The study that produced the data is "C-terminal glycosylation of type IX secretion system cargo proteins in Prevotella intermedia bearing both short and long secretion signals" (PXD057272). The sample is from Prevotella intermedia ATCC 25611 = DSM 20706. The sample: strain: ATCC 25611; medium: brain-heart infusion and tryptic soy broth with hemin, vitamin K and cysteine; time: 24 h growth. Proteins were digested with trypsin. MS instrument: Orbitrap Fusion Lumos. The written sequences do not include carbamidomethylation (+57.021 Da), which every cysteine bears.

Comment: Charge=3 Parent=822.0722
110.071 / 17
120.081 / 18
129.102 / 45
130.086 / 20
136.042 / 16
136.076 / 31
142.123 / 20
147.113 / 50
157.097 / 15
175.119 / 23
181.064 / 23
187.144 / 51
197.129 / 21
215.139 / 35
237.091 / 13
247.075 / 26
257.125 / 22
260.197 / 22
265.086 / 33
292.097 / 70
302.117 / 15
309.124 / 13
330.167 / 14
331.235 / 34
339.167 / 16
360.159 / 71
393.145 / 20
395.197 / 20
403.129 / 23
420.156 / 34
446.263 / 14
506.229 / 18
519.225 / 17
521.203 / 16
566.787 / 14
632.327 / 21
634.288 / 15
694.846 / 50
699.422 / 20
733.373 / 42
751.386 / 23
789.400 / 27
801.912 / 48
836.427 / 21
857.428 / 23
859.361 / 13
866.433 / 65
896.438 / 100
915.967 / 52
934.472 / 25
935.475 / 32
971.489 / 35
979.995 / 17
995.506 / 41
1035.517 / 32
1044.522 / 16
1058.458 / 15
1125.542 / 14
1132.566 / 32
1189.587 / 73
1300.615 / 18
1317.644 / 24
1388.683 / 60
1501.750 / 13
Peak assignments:
y1: 147.113
y2: 260.197
y3: 331.235
y4: 446.263
y6: 632.327
y7: 733.373
y8: 896.438
y9: 995.506
y10: 1132.566
y10^2+: 566.787
y11: 1189.587
y12: 1317.644
y13: 1388.683
y13^2+: 694.846
y14^2+: 751.386
y15^2+: 801.912
y17^2+: 915.967
y18^2+: 979.995
y20^2+: 1125.542
b2: 215.139
b4: 506.229
b5: 634.288
y1-H2O: 129.102
y1-NH3: 130.086
y12-NH3: 1300.615
y18-NH3^2+: 971.489
y19-NH3^2+: 1035.517
b2-H2O: 197.129
b3-H2O: 360.159
a2: 187.144
int TM(+31.99)-CO: 237.091
int TM(+31.99)-H2O: 247.075
int QQ: 257.125
int TM(+31.99): 265.086
int M(+31.99)Q: 292.097
int VET: 330.167
int TM(+31.99)Q: 393.145
int M(+31.99)QQ: 420.156
int M(+31.99)QQV: 519.225
int TM(+31.99)QQ: 521.203
immonium H: 110.071
immonium Y: 136.076
Possible identities:
* LTM(+31.99)QQVETIAQGHVYTGEDALK (90%)
Calculated monoisotopic mass: 2463.1952 Da | Error: -0.2 ppm | Precursor neutral mass: 2463.195 Da